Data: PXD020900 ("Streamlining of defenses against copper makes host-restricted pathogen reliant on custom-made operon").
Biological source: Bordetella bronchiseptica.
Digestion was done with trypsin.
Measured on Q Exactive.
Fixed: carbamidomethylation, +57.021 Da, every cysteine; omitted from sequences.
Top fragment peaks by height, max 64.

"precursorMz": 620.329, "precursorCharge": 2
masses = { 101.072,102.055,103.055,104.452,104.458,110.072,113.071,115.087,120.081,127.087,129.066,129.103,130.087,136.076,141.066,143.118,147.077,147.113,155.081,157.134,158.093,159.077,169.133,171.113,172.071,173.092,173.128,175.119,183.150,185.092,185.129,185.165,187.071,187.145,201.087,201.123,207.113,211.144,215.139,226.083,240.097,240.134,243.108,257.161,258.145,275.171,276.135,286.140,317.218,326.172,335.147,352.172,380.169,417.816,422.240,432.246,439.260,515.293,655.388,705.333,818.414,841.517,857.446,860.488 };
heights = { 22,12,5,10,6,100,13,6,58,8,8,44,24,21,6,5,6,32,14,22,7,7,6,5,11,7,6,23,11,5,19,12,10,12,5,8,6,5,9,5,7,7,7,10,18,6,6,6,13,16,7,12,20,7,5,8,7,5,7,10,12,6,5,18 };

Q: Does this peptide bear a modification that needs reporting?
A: No, there is none to report.

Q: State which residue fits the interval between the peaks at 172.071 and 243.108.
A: Subtraction gives 71.037, which matches the residue mass of alanine (A) (71.037).

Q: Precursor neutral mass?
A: Take the m/z, subtract 1.00728, multiply what remains by 2, and you get 1238.643 Da.

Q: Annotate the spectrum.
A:
y1	147.11
y2	275.17
y3	422.24
y7	860.49
b2	172.07
b3	243.11
b4	380.17
b7	705.33
b8	818.41
y1-H2O	129.10
y1-NH3	130.09
y2-H2O	257.16
y2-NH3	258.15
b3-NH3	226.08
a4	352.17
int PLD	326.17
imm(Q)	101.07
imm(H)	110.07
imm(F)	120.08

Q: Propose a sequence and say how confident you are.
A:
  NGAHPLDLFQK (99%)